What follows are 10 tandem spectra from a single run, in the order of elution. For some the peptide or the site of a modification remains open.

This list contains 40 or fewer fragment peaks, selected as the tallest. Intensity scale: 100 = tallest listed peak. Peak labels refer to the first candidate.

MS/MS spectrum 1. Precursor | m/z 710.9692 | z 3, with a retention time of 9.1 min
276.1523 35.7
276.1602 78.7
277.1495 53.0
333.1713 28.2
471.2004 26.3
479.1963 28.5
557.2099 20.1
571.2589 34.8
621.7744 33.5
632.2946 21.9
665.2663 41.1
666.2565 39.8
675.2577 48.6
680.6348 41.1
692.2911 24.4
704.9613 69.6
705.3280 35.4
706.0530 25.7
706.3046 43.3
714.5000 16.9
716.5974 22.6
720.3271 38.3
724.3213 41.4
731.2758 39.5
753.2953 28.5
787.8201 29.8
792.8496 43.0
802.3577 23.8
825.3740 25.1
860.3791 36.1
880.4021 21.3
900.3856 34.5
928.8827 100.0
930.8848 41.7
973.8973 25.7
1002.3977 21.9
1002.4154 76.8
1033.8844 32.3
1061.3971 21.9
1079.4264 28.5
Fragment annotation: 276.1523 y2 | 665.2663 y5 | 802.3577 b7 | 900.3856 y8-H2O | 1061.3971 y9-NH3 | 720.3271 y13-H2O(2+) | 704.9613 p-H2O(3+)
Putative IDs: {"KGEDEDKGPPC[Carbamidomethyl]GPVNC[Carbamidomethyl]N[Deamidated]EK": "35%", "another sequence or form": "65%"}
Measured neutral mass: 2129.886 Da

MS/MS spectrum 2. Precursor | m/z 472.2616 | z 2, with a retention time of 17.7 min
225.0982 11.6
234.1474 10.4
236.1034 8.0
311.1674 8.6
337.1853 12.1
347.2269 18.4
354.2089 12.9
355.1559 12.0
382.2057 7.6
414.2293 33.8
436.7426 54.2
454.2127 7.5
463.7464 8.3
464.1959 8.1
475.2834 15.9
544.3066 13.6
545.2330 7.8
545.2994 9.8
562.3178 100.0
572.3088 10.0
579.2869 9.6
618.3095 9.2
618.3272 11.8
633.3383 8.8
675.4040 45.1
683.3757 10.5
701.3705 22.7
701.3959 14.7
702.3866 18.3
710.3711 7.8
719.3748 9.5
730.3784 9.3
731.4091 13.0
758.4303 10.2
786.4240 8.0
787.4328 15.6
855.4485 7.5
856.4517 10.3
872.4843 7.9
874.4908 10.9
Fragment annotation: 234.1474 y2 | 347.2269 y3 | 475.2834 y4 | 562.3178 y5 | 675.4040 y6 | 758.4303 y7 | 872.4843 y8 | 436.7426 y8(2+) | 382.2057 b4 | 710.3711 b7 | 544.3066 y5-H2O | 545.2994 y5-NH3 | 855.4485 y8-NH3 | 579.2869 b6-H2O | 354.2089 a4 | 463.7464 p-NH3(2+) | 311.1674 int. NT[Dehydrated]L
Putative IDs: {"ANT[Dehydrated]LSQLSK": "90%"}
Modified residues: dehydration on T3
Elemental formula: C40H70N12O14
Theoretical neutral mass: 942.5134 Da
Mass error: -5.1 ppm
Matched intensity: 55%
Taxon: Homo sapiens
Measured neutral mass: 942.509 Da

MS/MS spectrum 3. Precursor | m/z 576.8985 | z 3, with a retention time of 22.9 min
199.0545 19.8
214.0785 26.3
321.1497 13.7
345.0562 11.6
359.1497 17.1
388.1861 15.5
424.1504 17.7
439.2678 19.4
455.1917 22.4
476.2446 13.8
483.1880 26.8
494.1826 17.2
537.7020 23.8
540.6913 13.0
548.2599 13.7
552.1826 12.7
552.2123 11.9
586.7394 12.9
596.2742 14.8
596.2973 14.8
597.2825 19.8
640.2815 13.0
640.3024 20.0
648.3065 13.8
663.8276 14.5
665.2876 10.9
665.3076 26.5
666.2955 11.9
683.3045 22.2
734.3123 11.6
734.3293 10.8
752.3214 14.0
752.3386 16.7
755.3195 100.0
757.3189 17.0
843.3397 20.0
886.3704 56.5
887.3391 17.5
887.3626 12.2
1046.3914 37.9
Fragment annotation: 640.3024 y6 | 755.3195 y7 | 886.3704 y8 | 1046.3914 y9 | 483.1880 b5 | 596.2742 b6 | 683.3045 b7 | 843.3397 b8 | 388.1861 y4-H2O | 665.3076 b7-H2O | 666.2955 b7-NH3
Putative IDs: {"SHSGNISC[Carbamidomethyl]MDFSSN[Deamidated]GK": "80%", "another sequence or form": "20%"}
Measured neutral mass: 1727.674 Da

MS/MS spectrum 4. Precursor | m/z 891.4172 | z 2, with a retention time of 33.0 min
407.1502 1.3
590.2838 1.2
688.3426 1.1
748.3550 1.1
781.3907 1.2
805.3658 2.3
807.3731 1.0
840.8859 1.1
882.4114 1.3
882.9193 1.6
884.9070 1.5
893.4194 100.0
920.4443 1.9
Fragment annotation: 590.2838 y5 | 920.4443 y9 | 688.3426 y14(2+) | 407.1502 b3 | 882.4114 p-H2O(2+) | 882.9193 p-NH3(2+)
Putative IDs: {"QDYLN[Deamidated]GAVSGSVQATDR": "40%", "another sequence or form": "60%"}
Measured neutral mass: 1780.820 Da

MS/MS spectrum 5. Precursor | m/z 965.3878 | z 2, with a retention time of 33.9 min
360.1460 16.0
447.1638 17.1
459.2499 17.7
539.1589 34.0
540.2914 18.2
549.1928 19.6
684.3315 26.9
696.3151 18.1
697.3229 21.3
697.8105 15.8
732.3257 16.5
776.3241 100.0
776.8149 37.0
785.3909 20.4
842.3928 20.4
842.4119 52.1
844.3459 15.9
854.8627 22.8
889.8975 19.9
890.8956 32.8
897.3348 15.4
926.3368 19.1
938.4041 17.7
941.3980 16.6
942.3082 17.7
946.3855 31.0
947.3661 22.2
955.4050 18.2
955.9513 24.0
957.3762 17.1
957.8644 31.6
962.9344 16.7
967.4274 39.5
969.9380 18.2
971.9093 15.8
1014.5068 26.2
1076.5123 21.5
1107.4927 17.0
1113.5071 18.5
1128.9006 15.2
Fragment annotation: 540.2914 y4 | 684.3315 y6 | 785.3909 y7 | 842.4119 y8 | 1076.5123 y10 | 696.3151 y13(2+) | 776.3241 y14(2+) | 889.8975 y16(2+) | 539.1589 b4
Putative IDs: {"C[Trioxidation]NLC[Carbamidomethyl]GEESFGTGSDHLR": "90%"}
Modified residues: trioxidation on C1 and carbamidomethylation on C4
Elemental formula: C75H116N24O32S2
Theoretical neutral mass: 1928.7629 Da
Mass error: -1.0 ppm
Matched intensity: 32%
Taxon: Homo sapiens
Measured neutral mass: 1928.761 Da

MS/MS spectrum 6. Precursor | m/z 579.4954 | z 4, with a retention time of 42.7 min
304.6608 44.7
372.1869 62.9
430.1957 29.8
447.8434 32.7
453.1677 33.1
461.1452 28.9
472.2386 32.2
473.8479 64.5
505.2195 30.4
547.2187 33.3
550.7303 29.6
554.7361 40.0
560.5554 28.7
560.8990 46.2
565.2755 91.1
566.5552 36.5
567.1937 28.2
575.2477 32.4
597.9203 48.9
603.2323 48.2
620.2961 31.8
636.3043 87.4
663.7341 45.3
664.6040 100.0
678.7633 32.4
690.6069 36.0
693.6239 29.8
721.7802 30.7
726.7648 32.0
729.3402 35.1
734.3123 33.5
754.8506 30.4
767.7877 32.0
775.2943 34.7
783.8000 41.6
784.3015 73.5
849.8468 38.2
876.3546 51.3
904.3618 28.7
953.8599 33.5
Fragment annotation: 505.2195 y4 | 783.8000 y12(2+) | 904.3618 y15(2+) | 554.7361 y19(4+) | 565.2755 b6 | 636.3043 b7 | 603.2323 b11(2+) | 734.3123 b13(2+) | 372.1869 y3-H2O | 729.3402 y6-H2O | 775.2943 y12-NH3(2+) | 575.2477 p-NH3(4+) | 784.3015 y12(2+)+i
Putative IDs: {"VHSPSGALEEC[Carbamidomethyl]YVTEIDQDK with a calcium ion in place of two protons (+37.947 Da) (unlocalised)": "40%", "another sequence or form": "60%"}
Measured neutral mass: 2313.952 Da

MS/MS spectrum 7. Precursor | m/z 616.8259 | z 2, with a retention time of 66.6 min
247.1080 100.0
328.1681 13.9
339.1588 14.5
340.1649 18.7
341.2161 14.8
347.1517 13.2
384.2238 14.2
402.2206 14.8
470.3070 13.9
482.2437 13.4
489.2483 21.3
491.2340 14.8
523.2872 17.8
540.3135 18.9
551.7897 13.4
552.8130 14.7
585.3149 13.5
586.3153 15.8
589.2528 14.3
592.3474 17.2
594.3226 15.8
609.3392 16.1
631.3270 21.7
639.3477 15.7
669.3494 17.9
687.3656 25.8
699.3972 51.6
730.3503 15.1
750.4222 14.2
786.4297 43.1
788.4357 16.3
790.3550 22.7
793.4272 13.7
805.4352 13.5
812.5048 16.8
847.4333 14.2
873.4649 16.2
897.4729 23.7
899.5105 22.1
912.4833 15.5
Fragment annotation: 247.1080 y2 | 687.3656 b8 | 786.4297 b9 | 899.5105 b10 | 585.3149 y6-H2O | 669.3494 b8-H2O | 341.2161 int. AGVL
Putative IDs: {"TVALSSAGVLSPM": "70%", "another sequence or form": "30%"}
Measured neutral mass: 1231.637 Da

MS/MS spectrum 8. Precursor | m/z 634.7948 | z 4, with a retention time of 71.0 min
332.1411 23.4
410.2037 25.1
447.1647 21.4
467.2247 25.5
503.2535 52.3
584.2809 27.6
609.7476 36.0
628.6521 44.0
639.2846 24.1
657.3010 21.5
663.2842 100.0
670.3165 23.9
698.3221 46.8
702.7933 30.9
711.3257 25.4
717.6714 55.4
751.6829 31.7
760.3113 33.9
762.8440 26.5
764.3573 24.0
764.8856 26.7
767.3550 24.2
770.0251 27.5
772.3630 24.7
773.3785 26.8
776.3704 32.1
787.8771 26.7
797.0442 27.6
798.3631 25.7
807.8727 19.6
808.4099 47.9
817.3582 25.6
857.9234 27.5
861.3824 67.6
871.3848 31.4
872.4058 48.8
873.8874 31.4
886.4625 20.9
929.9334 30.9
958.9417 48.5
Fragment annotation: 503.2535 y5 | 663.2842 y6 | 332.1411 y6(2+) | 776.3704 y7 | 609.7476 y11(2+) | 702.7933 y13(2+) | 760.3113 y14(2+) | 929.9334 y17(2+) | 770.0251 y22(3+) | 886.4625 b9-H2O | 762.8440 b15-H2O(2+) | 798.3631 b16-H2O(2+)
Putative IDs: {"EVGTPHGIILDSVDAAFIC[Carbamidomethyl]PGSSR with a calcium ion in place of two protons (+37.947 Da); the site is not settled": "40%", "another sequence or form": "60%"}
Measured neutral mass: 2535.150 Da

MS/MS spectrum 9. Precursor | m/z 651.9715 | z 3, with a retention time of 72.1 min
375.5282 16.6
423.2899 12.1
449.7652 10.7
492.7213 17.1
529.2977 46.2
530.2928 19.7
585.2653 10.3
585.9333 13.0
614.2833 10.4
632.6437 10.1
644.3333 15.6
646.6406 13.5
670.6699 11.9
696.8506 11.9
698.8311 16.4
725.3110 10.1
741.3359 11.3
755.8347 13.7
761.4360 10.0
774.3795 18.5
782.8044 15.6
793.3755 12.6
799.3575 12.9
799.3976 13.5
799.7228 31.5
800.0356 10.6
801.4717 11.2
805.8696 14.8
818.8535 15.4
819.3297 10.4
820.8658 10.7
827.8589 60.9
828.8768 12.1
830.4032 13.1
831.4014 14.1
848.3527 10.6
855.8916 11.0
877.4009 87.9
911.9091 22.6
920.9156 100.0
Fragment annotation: 529.2977 y5 | 830.4032 y7 | 755.8347 y13(2+) | 799.3575 y14(2+) | 827.8589 y15(2+) | 877.4009 y16(2+) | 585.2653 y16(3+) | 920.9156 y17(2+) | 614.2833 y17(3+) | 818.8535 y15-H2O(2+) | 911.9091 y17-H2O(2+)
Putative IDs: {"ISVGSDSDLVIWDPDAVK plus a calcium ion in place of two protons (+37.947 Da), site not determined": "40%", "another sequence or form": "60%"}
Measured neutral mass: 1952.893 Da

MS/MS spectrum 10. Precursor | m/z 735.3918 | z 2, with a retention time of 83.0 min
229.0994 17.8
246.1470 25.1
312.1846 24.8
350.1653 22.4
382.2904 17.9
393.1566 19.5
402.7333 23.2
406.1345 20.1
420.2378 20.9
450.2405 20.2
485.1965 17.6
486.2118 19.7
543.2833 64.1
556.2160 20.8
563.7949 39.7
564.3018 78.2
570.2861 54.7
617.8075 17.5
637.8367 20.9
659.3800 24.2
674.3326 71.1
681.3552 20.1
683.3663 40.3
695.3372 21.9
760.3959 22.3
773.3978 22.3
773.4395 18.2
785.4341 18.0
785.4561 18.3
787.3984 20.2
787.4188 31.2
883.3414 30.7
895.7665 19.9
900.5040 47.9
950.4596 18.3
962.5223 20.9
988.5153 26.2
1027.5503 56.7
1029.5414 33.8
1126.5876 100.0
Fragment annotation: 543.2833 y5 | 674.3326 y6 | 787.4188 y7 | 900.5040 y8 | 1029.5414 y9 | 1126.5876 y10 | 563.7949 y10(2+) | 570.2861 b5 | 683.3663 b6
Putative IDs: {"[Delta:H(2)C(2)]-LGFPEIIMPGDVR": "85%", "another sequence or form": "15%"}
Modified residues: an acetaldehyde adduct on the N-terminus
Theoretical neutral mass: 1468.7748 Da
Mass error: -3.9 ppm
Matched intensity: 39%
Taxon: Homo sapiens
Measured neutral mass: 1468.769 Da

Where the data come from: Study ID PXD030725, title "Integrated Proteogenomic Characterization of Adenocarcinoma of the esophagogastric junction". The sample material stems from Homo sapiens. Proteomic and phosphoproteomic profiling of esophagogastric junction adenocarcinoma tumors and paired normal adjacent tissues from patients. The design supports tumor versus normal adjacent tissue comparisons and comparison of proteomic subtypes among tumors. Sample conditions: material: esophagogastric junction tissue. The enzyme used for digestion was trypsin. Measurements were performed with autoflex as the instrument.